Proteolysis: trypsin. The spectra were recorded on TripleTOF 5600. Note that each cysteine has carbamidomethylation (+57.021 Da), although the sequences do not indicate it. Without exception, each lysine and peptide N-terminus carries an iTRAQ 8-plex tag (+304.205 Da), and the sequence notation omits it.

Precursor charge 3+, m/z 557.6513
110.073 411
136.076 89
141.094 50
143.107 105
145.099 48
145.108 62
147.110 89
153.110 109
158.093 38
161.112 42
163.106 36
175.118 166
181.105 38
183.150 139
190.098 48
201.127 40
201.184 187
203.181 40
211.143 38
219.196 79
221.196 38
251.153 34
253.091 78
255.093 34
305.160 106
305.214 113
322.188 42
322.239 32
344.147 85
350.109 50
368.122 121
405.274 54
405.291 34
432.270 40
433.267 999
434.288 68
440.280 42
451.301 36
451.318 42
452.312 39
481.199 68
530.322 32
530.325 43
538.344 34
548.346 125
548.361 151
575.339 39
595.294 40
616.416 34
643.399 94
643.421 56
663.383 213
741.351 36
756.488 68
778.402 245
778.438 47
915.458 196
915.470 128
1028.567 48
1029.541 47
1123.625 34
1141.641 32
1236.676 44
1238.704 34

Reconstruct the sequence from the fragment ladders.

The 3+ precursor ion, m/z 557.6513, has neutral mass 1669.932 Da.

With water plus a proton (19.018) as the starting point, the y ladder from the C-terminus reads:
y1 175.118: +156.100 = R
y2 322.188: +147.070 = F
y4 548.361: +226.173 = perhaps L/I + L/I
y5 663.383: +115.022 = D
y6 778.402: +115.019 = D
y7 915.470: +137.068 = H
y8 1028.567: +113.097 = L/I
y9 1141.641: +113.074 = L/I
y10 1238.704: +97.063 = P
Going from the last y ion to the whole peptide (MH+): 432.24 = Q with the terminal +304.21

The b ladder begins at 1.007 (a proton) and is read from the N-terminus:
b1 433.267: +432.260 = Q with the terminal +304.21
b2 530.325: +97.058 = P
b3 643.399: +113.074 = L/I
b4 756.488: +113.089 = L/I
b? 1236.676: +480.188 = an open gap
From the final b ion to the whole peptide (MH+ minus water): 416.25 = an open gap

Given the precursor mass, the b ion at 1236.676 and the y ion at 548.361 break bonds that are 113.09 apart: L/I
Given the precursor mass, the b ion at 1236.676 and the y ion at 322.188 break bonds that are 113.08 apart: L/I

Calculated mass 1669.946 Da; matched peptide QPLIHDDLLFR. The masses do not tell L from I, so that choice is not read from the ladders.

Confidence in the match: secure
Matched peaks: 175.118 -> y1 | 322.188 -> y2 | 548.361 -> y4 | 663.383 -> y5 | 778.402 -> y6 | 915.470 -> y7 | 1028.567 -> y8 | 1141.641 -> y9 | 1238.704 -> y10 | 433.267 -> b1 | 530.325 -> b2 | 643.399 -> b3 | 756.488 -> b4 | 1123.625 -> b7 | 1236.676 -> b8 | 158.093 -> y1-17 | 305.160 -> y2-17 | 405.274 -> a1 | 183.150 -> int PL-28 | 211.143 -> int PL | 251.153 -> int IH | 344.147 -> int DDL | 368.122 -> int HDD | 110.073 -> imm(H) | 305.214 -> whole tag